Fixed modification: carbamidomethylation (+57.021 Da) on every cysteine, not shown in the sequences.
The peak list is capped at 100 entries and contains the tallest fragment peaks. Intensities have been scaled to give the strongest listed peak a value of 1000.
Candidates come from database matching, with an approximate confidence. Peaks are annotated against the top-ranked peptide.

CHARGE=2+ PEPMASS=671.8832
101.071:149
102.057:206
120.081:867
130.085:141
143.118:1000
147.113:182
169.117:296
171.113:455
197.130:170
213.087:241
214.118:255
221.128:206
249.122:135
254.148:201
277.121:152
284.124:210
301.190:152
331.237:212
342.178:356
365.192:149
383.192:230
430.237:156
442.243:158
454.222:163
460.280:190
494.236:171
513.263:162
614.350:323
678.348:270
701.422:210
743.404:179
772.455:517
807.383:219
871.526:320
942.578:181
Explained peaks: 102.057 is immonium E | 130.085 is y1-NH3 | 143.118 is a2 | 147.113 is y1 | 171.113 is b2 | 214.118 is internal-AAA | 331.237 is y3 | 383.192 is b4-H2O | 454.222 is b5-H2O | 460.280 is y4 | 701.422 is y7 | 772.455 is y8 | 871.526 is y9 | 942.578 is y10
Best match: GIETAVAAAVEALK
Certainty: 99%
PTMs: none; Monoisotopic mass: 1341.7504 Da; Error: +1.1 ppm; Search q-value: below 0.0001; Species: Streptococcus pneumoniae; Order taken from the database: G1-I2, E3-T4, A8-V10, A12-L13

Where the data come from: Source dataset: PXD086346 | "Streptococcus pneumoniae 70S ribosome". The biological material was derived from Streptococcus pneumoniae TIGR4. Sample conditions: strain: TIGR4; material: purified 70S ribosome; genotype: wild type; extract: in-gel trypsin digest, three gel slices. Digestion protease: trypsin. Instrument | Q Exactive HF.